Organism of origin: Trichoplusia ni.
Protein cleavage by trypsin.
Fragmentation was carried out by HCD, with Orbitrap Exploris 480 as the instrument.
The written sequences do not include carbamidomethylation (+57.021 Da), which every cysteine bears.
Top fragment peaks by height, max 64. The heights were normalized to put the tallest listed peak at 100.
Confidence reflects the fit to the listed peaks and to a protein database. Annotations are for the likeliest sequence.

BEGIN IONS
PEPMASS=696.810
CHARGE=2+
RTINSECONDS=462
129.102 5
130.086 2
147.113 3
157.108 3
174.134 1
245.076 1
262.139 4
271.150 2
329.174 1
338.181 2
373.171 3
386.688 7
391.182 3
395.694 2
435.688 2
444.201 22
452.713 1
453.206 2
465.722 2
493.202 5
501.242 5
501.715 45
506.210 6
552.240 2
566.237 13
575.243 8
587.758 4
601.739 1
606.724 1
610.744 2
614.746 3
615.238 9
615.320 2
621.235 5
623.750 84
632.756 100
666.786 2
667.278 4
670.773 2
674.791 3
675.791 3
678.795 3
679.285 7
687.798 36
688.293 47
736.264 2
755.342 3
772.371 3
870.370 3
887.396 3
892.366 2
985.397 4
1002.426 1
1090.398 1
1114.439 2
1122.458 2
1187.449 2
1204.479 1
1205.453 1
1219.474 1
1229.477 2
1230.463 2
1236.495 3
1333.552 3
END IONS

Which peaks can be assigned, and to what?
y1 +K at 147.113, y2 +D at 262.139, y3 +E at 391.182, y4 +D at 506.210, y5 +D at 621.235, y6 +D at 736.264, y7 +R at 892.366, y9 +TE at 1122.458, y10 +N at 1236.495, b2 +RN at 271.150, b4 +TE at 501.242, b5++ +R at 329.174, b6 +D at 772.371, b6++ at 386.688, b7 +D at 887.396, b7++ at 444.201, b8 +D at 1002.426, b8++ at 501.715, b9++ +E at 566.237, b10++ +D at 623.750, y1-H2O at 129.102, y1-NH3 at 130.086, y3-H2O at 373.171, y10-NH3 at 1219.474, b6-NH3 at 755.342, b7-NH3 at 870.370, b7-NH3++ at 435.688, b8-NH3 at 985.397, b8-NH3++ at 493.202, b9-NH3 at 1114.439, b10-NH3 at 1229.477, b10-H2O++ at 614.746, b10-NH3++ at 615.238, precursor-H2O++ at 687.798, precursor-NH3++ at 688.293, internal-DE at 245.076

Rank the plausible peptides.
RNTERDDDEDK
Posterior probability: 90%
Also possible: -

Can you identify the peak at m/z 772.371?
At m/z 772.371 the ion is b6, which denotes the first 6 residues (RNTERD), charge 1+.